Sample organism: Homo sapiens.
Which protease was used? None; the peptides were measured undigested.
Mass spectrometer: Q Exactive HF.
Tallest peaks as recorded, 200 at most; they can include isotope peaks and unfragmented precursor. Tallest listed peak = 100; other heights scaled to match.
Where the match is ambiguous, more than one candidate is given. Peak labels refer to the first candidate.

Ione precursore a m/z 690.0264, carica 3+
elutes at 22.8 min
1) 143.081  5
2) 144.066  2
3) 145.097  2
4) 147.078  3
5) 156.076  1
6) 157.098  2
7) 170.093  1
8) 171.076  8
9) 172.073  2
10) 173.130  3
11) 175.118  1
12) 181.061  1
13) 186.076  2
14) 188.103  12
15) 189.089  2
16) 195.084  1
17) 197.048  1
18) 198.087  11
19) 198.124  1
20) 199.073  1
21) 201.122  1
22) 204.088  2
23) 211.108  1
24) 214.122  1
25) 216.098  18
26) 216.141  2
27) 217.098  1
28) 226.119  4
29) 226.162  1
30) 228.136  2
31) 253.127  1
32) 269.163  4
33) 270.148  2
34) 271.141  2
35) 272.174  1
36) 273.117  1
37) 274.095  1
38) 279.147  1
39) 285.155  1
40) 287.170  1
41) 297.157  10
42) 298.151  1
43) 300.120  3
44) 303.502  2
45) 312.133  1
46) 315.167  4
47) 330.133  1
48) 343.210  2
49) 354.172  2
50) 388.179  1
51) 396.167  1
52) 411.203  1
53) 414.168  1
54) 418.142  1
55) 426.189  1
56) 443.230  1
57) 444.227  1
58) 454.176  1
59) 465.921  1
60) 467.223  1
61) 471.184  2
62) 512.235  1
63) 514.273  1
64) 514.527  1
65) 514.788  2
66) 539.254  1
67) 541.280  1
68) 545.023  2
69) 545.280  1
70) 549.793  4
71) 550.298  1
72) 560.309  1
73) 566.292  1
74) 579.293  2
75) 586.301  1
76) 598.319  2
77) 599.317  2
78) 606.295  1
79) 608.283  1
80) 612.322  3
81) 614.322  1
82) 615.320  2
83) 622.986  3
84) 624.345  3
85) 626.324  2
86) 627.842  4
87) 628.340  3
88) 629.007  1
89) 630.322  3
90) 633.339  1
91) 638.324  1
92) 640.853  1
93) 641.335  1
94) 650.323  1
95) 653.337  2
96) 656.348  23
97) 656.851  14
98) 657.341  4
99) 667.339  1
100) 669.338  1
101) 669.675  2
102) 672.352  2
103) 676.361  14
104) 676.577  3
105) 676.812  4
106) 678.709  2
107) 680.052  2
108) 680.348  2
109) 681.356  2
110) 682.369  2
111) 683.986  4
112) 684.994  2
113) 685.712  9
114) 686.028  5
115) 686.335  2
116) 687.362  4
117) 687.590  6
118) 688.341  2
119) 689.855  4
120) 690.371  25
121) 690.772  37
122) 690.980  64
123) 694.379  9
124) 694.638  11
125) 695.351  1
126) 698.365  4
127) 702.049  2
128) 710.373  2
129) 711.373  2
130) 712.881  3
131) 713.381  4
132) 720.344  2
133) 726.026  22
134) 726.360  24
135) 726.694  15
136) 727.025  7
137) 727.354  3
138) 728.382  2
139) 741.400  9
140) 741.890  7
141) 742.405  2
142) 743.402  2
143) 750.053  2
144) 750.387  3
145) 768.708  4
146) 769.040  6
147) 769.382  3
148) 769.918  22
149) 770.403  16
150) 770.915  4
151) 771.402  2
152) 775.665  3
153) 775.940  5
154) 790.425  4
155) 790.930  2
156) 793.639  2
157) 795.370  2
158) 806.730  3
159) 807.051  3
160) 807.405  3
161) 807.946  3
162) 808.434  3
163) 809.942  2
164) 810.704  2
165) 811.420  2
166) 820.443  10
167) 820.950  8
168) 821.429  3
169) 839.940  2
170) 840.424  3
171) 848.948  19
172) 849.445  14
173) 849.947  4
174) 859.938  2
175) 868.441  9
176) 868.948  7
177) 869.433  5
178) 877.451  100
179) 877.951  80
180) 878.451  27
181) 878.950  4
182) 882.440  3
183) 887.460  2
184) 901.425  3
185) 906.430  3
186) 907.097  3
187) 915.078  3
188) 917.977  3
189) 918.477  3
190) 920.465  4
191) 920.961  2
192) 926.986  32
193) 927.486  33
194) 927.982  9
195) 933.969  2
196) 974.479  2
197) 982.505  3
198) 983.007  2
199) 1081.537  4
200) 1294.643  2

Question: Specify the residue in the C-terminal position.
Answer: Arginine, i.e. R.

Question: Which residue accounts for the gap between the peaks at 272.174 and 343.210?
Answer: Gap: 71.036 | Match: alanine (A) | Residue mass: 71.037

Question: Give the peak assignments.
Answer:
175.118,y1 +R
272.174,y2 +P
343.210,y3 +A
549.793,y12(2+)
599.317,y13(2+) +V
627.842,y14(2+) +G
656.348,y15(2+) +G
712.881,y16(2+) +I
741.400,y17(2+) +G
769.918,y18(2+) +G
820.443,y19(2+) +T
848.948,y20(2+) +G
877.451,y21(2+) +G
926.986,y22(2+) +V
216.098,b2 +NT
315.167,b3 +V
653.337,y6-NH3
1081.537,y12-NH3
541.280,y12-NH3(2+)
1294.643,y15-NH3
811.420,y19-H2O(2+)
839.940,y20-H2O(2+)
840.424,y20-NH3(2+)
868.441,y21-H2O(2+)
917.977,y22-H2O(2+)
198.087,b2-H2O
199.073,b2-NH3
297.157,b3-H2O
354.172,b4-H2O
411.203,b5-H2O
188.103,a2
287.170,a3
157.098,internal-VG
172.073,internal-GN
173.130,internal-TV-CO
201.122,internal-TV
228.136,internal-GGI
271.141,internal-VGN
285.155,internal-GGIG
550.298,y12(2+) iso1
628.340,y14(2+) iso1
656.851,y15(2+) iso1
713.381,y16(2+) iso1
820.950,y19(2+) iso1
849.445,y20(2+) iso1
849.947,y20(2+) iso2
868.948,y21-H2O(2+) iso1
877.951,y21(2+) iso1
878.451,y21(2+) iso2
878.950,y21(2+) iso3
918.477,y22-H2O(2+) iso1
927.486,y22(2+) iso1
927.982,y22(2+) iso2

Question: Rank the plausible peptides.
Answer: NTVGGTGGIGGVGGTGGVGNRAPR
Confidence: 0.99

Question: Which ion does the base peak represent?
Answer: The peak at m/z 877.451 belongs to y21(2+), i.e. the last 21 residues (GGTGGIGGVGGTGGVGNRAPR), charge 2+.

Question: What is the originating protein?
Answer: Multimerin-1 (MMRN1, Q13201), residues 157 to 180.